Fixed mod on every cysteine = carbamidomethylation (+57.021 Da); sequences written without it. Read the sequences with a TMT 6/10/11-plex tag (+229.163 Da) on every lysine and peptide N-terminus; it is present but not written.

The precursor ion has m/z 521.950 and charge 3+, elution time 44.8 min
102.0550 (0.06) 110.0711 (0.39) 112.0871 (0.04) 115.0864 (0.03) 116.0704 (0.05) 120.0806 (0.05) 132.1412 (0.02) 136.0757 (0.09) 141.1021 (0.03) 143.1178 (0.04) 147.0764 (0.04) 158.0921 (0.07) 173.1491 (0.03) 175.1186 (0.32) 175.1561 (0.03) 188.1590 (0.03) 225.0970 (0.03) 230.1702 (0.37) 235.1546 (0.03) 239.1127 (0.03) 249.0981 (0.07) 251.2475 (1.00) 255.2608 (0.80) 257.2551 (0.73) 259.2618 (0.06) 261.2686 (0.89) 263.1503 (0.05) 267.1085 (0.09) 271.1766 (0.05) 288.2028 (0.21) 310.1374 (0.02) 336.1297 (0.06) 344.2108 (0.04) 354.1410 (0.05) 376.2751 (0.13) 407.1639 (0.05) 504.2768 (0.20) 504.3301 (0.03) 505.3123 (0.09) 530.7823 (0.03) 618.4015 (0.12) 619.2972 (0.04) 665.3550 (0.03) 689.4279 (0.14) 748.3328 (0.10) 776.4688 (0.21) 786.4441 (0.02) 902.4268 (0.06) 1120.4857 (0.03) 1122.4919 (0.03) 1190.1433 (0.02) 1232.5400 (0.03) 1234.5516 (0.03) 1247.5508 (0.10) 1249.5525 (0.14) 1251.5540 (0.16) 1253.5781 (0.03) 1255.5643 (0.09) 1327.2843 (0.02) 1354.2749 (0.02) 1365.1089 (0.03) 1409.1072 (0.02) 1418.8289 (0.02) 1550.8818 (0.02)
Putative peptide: NKDEDSELR
ID confidence: very likely, 90%
Theoretical neutral mass: 1562.8306 Da
Explained intensity: 19%
Cleavages seen: 6 of 8
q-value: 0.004
Precursor neutral mass: 1562.828 Da
Fragment annotation: 102.0550 imm(E), 112.0871 imm(R-NH3), 158.0921 y1-NH3, 175.1186 y1, 230.1702 intact tag, 271.1766 y2-NH3, 288.2028 y2, 344.2108 b1, 504.2768 y4, 530.7823 b5(2+), 619.2972 y5, 748.3328 y6

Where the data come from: The origin of the sample is Mytilus galloprovincialis. The sample: run type: fraction series; material: gills; mixed conditions: control, solvent control (acetone) and TDCPP 10 µg/L at 7 and 28 days; extract: high pH reversed-phase peptide fraction; fraction: fraction 1. Protease used: trypsin. Recorded on LTQ Orbitrap Elite.